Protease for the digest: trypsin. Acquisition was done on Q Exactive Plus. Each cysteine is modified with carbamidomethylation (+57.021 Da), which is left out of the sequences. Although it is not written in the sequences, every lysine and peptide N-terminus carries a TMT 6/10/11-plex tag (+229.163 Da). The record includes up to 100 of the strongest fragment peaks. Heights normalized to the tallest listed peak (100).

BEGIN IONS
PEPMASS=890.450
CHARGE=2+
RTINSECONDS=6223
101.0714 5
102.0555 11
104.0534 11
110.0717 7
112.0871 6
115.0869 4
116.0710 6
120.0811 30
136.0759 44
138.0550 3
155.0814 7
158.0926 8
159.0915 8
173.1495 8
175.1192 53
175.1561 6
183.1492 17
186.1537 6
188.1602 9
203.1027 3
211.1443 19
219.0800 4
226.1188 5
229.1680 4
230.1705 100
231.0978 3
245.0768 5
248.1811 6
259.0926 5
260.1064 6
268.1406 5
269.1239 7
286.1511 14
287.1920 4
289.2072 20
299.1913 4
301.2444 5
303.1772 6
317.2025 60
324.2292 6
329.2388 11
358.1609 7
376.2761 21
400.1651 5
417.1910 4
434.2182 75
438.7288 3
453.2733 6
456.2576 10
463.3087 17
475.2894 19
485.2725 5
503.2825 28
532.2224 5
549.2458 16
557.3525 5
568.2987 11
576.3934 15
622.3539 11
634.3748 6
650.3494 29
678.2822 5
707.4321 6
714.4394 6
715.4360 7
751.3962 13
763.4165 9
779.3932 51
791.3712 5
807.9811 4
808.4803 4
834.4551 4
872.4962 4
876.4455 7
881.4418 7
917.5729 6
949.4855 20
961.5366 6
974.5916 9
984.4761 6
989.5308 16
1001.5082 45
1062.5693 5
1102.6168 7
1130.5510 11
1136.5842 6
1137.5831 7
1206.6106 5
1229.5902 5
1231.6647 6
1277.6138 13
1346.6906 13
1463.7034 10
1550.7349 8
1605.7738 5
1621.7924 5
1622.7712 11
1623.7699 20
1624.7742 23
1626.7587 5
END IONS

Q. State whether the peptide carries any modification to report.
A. No modifications to list.

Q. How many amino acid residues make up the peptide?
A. Number of residues: 12.

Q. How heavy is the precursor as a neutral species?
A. Using (m/z − 1.00728) × 2, the mass is 1778.885 Da.

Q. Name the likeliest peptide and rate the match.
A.
- SWFEPLLEDMQR - 99%

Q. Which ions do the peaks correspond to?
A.
y1	175.12
y2	303.18
y3	434.22
y4	549.25
y5	678.28
y6	791.37
y8	1001.51
y9	1130.55
y10	1277.61
y11	1463.70
b1	317.20
b2	503.28
b3	650.35
b4	779.39
b5	876.45
b6	989.53
b7	1102.62
b8	1231.66
b9	1346.69
b11	1605.77
y1-17	158.09
y2-17	286.15
y3-17	417.19
y4-17	532.22
y8-17	984.48
b2-18	485.27
a1	289.21
a2	475.29
a3	622.35
a4	751.40
a6	961.54
precursor-18^2+	881.44
int PL-28	183.15
int PL	211.14
int ED	245.08
int MQ	260.11
int PLL	324.23
int LED	358.16
int EPLL	453.27
int PLLED	568.30
immonium Q	101.07
immonium E	102.06
immonium M	104.05
immonium R-17	112.09
immonium F	120.08
immonium W	159.09
whole tag	230.17

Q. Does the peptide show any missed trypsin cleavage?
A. Zero missed sites.

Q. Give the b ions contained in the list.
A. b1, b2, b3, b4, b5, b6, b7, b8, b9 and b11.